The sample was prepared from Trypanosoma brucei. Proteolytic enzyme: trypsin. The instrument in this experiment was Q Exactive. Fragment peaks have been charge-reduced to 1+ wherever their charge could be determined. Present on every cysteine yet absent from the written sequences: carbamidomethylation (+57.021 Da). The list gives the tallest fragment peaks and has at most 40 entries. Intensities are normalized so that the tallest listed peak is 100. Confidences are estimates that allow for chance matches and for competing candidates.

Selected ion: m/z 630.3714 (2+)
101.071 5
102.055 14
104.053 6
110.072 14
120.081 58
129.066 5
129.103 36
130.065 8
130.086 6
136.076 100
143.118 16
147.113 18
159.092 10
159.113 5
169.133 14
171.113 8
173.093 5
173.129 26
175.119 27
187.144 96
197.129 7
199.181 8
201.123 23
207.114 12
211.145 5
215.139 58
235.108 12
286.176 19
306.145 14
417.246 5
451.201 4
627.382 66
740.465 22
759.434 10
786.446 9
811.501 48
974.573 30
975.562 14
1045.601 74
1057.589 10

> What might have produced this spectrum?
1. TLAYALPIIER (almost certain, 99%)

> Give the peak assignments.
136.076 is imm(Y) | 187.144 is a2 | 1045.601 is y9 | 627.382 is y5 | 215.139 is b2 | 811.501 is y7 | 974.573 is y8 | 175.119 is y1 | 740.465 is y6 | 286.176 is b3 | 306.145 is internal AYA | 102.055 is imm(E) | 235.108 is internal AY | 207.114 is internal AY-CO | 197.129 is b2-H2O | 211.145 is internal LP | 417.246 is y3

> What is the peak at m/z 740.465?
m/z 740.465 is labelled y6, which refers to the last 6 residues (LPIIER), charge 1+.

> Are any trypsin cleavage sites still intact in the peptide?
Zero.

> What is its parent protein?
ATP-dependent RNA helicase (Tb10.70.6180, Q38C70), residues 113 to 123.